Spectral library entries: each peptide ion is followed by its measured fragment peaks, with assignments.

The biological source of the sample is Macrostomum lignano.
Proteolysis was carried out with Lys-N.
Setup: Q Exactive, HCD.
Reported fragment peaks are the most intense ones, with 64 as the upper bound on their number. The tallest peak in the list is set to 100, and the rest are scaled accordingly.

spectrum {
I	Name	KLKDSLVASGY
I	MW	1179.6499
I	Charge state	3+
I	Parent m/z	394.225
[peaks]
{136.076, 100} imm. Y
{182.081, 42} y1
{165.055, 35}
{129.103, 15}
{119.050, 12}
{239.103, 10} y2
{378.753, 10}
{193.098, 10}
{123.044, 7}
{685.426, 5} b6
{329.219, 5}
{120.081, 5}
{147.044, 4}
{370.240, 3}
{143.118, 3} int VA-CO
{756.459, 3}
{364.738, 3}
{110.072, 3}
{132.102, 3}
{171.113, 3} int VA
{115.087, 2}
{141.066, 2} int AS-H2O
{784.495, 2} b7
{742.447, 2}
{320.705, 2}
{159.077, 2} int AS
{216.098, 2} int ASG
{173.129, 2} int SL-CO
{102.056, 2}
{356.245, 2}
{829.479, 2}
{198.088, 2} int ASG-H2O
{197.165, 2}
{242.187, 2} b2
{298.140, 2} int DSL-H2O
{794.443, 2}
{201.124, 2} int SL
{369.749, 2}
{147.077, 2}
{357.729, 2}
{811.469, 1}
{185.165, 1}
{116.071, 1}
{155.118, 1}
{401.244, 1}
{166.087, 1}
{145.061, 1} int SG
{900.518, 1}
{772.459, 1}
{667.415, 1} b6-H2O
{372.735, 1}
{644.374, 1}
{101.072, 1}
{843.493, 1}
{754.448, 1}
{243.134, 1}
{572.342, 1} b5
{414.274, 1}
{316.150, 1} int DSL
{131.082, 1} int AS-CO
{320.213, 1}
{240.134, 1}
{629.362, 1}
{130.050, 1}
}
Reliability: near certain, 99%